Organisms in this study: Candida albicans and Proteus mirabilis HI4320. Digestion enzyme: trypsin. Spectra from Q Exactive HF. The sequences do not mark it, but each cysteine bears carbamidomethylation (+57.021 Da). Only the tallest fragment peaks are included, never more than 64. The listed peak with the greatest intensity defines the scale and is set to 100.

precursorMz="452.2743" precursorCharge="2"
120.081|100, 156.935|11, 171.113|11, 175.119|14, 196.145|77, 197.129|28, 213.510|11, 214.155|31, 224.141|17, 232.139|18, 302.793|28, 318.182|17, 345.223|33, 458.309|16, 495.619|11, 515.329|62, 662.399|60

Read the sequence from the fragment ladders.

Precursor at m/z 452.2743 and 2+, hence neutral mass 902.534 Da.

y ladder, starting at 19.018 for water plus a proton, read from the C-terminus:
y1 175.119: +156.101 = R
y2 232.139: +57.020 = G
y3 345.223: +113.084 = L/I
y4 458.309: +113.086 = L/I
y5 515.329: +57.020 = G
y6 662.399: +147.070 = F
Intact peptide (MH+) less the final y ion: 241.14 = a gap that fits L/I + Q (order open)

The steps fix (241.14 Da)FGLLGR, where a mass stands for residues that they leave open. Each L may be isoleucine.

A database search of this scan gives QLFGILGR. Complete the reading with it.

Gap 241.14 -> QL (241.143)
The peptide's calculated mass is 902.534 Da.

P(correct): 99%
Peak identities:
ion	m/z
y1	175.12
y2	232.14
y3	345.22
y4	458.31
y5	515.33
y6	662.40
b2-H2O	224.14
a2	214.16
GI internal	171.11
LFG internal	318.18
imm F	120.08